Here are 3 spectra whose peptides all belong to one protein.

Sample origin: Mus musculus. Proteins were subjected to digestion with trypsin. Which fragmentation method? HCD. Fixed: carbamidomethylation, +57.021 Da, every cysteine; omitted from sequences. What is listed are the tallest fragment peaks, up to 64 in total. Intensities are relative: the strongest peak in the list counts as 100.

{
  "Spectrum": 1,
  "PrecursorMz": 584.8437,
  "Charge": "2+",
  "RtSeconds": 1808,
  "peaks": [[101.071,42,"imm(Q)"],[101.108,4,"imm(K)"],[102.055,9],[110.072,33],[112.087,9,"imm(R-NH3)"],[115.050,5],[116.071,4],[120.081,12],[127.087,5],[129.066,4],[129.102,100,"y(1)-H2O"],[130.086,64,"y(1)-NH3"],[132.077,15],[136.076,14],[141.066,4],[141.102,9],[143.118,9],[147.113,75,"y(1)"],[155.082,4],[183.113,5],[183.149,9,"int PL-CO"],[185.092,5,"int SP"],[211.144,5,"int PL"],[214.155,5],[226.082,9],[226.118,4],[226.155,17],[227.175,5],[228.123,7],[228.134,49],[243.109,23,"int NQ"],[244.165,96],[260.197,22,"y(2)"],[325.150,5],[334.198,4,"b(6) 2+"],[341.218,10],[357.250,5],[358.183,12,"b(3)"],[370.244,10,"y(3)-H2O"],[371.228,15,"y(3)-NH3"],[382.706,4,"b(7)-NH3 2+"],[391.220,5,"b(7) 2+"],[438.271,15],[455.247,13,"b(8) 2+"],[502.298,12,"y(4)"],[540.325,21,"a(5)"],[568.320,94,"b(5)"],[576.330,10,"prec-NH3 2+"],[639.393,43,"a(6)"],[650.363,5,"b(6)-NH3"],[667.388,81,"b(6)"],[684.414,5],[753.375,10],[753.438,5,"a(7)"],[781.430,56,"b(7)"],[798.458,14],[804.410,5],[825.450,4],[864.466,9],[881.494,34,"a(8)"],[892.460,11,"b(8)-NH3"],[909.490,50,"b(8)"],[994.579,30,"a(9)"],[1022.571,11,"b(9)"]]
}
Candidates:
* RNSPLVNQLK - secure

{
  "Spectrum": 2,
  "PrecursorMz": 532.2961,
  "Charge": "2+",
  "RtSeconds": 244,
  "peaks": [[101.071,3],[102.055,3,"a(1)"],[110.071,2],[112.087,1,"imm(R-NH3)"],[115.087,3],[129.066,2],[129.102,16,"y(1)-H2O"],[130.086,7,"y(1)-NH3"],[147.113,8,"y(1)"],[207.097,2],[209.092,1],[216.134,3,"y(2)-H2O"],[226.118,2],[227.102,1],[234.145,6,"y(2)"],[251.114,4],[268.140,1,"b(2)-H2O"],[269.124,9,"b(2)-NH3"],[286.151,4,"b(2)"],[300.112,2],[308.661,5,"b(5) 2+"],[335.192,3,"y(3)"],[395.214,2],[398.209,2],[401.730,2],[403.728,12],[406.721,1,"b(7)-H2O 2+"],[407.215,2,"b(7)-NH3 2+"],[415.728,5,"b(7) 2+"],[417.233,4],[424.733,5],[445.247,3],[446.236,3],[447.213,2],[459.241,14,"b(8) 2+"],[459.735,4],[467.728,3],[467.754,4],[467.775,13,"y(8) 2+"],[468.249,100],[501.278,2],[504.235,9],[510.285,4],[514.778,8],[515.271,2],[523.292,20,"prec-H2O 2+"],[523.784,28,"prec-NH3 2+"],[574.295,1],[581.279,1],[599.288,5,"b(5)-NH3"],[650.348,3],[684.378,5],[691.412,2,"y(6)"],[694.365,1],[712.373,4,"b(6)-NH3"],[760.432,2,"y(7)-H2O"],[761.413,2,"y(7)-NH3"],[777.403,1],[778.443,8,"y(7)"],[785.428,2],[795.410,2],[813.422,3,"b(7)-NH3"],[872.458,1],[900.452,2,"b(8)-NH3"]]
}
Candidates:
* ERSSRITSK - secure

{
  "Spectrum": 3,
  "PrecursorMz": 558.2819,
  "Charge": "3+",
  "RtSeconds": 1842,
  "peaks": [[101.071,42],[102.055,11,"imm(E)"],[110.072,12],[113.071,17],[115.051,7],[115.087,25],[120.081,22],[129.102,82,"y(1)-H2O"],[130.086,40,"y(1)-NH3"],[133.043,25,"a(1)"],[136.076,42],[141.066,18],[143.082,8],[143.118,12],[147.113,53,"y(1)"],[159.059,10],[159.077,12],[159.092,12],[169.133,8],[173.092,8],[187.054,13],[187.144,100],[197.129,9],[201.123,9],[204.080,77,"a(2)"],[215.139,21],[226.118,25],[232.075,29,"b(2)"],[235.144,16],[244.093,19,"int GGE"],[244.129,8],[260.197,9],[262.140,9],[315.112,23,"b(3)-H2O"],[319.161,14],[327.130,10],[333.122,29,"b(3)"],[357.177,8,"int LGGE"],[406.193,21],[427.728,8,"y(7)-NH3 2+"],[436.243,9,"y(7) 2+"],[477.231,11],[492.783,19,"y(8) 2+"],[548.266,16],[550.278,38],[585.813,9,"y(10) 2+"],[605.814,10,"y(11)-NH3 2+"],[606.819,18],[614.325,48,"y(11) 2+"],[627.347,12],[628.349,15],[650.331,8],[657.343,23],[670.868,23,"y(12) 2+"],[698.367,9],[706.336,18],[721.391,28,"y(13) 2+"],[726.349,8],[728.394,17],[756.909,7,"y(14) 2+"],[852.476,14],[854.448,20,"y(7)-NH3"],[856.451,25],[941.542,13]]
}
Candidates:
* CATLGGELPGERREK - probable

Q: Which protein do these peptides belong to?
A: RIKEN cDNA 2900026A02 gene (2900026A02Rik, A0A1B0GR85).